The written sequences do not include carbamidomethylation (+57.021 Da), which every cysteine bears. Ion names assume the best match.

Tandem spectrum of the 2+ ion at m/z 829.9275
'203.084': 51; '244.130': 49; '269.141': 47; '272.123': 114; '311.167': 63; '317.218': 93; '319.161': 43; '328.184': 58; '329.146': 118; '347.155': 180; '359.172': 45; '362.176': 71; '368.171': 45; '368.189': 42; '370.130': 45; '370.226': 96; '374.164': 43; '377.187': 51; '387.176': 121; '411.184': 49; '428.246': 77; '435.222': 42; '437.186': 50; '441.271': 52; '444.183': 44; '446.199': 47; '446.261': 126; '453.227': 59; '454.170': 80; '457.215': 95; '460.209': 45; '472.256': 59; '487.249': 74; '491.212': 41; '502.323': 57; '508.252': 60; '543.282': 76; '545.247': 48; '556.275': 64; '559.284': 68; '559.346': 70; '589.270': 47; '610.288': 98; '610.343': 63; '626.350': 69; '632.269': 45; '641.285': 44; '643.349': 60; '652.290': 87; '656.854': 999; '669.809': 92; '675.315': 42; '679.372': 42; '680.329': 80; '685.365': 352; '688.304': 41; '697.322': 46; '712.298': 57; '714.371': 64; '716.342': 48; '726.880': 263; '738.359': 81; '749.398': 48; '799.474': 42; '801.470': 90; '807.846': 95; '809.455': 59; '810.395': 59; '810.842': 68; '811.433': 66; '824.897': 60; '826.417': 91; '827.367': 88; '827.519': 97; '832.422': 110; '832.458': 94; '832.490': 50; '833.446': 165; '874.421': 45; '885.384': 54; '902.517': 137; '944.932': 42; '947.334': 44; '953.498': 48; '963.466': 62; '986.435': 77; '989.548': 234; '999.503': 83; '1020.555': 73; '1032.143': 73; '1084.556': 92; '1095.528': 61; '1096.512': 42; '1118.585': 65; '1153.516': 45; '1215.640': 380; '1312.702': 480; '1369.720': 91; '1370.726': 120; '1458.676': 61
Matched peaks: 656.854 = y12^2, 1312.702 = y12, 1215.640 = y11, 685.365 = y13^2, 726.880 = y14-H2O^2, 989.548 = y9, 347.155 = b4, 902.517 = y8, 446.261 = y4, 1370.726 = y13 M+1, 329.146 = b4-H2O, 272.123 = b3-H2O, 317.218 = y3, 1369.720 = y13, 801.470 = y7, 652.290 = b7-H2O, 428.246 = y4-H2O, 559.346 = y5, 1118.585 = y10, 411.184 = internal PPES, 319.161 = a4
What it could be:
  TSTGPPESTELLEVAK - very high
PTMs: none
Calculated mass: 1657.8410 Da
Precursor error: -0.4 ppm
Share of listed intensity explained: 45%
Cleavages seen: 10 of 15
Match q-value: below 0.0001
Measured neutral mass: 1657.840 Da
Order not shown by the fragments: T1-T3, E10-L11, V14-K16

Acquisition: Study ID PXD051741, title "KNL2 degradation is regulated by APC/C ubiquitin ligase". The sample was taken from Arabidopsis thaliana. Experimental condition: extract: IgG bead affinity purification, in-gel tryptic digest. The protease here was trypsin. Spectra were acquired on maXis.